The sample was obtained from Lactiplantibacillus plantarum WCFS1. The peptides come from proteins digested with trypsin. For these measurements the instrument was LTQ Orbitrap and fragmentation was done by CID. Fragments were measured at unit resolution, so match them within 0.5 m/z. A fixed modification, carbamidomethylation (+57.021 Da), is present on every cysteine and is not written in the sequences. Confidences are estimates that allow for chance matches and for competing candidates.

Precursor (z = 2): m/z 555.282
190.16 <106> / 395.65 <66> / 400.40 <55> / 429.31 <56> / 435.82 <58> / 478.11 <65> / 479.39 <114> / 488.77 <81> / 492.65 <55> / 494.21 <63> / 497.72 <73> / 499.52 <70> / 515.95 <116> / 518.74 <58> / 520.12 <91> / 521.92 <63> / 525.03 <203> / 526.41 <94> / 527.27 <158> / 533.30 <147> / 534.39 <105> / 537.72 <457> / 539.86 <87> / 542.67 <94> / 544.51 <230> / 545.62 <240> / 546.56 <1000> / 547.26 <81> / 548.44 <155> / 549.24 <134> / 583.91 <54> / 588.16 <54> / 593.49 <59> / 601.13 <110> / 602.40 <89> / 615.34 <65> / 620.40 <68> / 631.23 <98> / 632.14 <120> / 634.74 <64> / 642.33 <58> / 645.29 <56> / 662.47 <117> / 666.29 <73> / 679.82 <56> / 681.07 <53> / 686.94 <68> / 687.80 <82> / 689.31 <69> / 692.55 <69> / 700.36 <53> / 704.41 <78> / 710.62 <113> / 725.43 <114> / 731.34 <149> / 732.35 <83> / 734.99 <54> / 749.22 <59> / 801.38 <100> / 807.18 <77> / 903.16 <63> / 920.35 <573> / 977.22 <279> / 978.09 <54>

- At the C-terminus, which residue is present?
  Asparagine (N)

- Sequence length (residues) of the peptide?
  Peptide length = 10 residues.

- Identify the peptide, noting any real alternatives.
  KSYVNNTLGN
Assignment confidence: strong

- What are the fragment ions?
  190.16 -> y2; 478.11 -> b4; 546.56 -> precursor-H2O(2+); 632.14 -> y6; 689.31 -> b6-NH3; 731.34 -> y7; 732.35 -> y7 iso1; 807.18 -> b7; 920.35 -> b8; 977.22 -> b9; 978.09 -> b9 iso1

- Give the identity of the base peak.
  m/z: 546.56 | Ion: precursor-H2O(2+) | Description: the whole peptide after loss of water

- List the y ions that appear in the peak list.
  y2, y6 and y7.

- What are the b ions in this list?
  b4, b7, b8 and b9.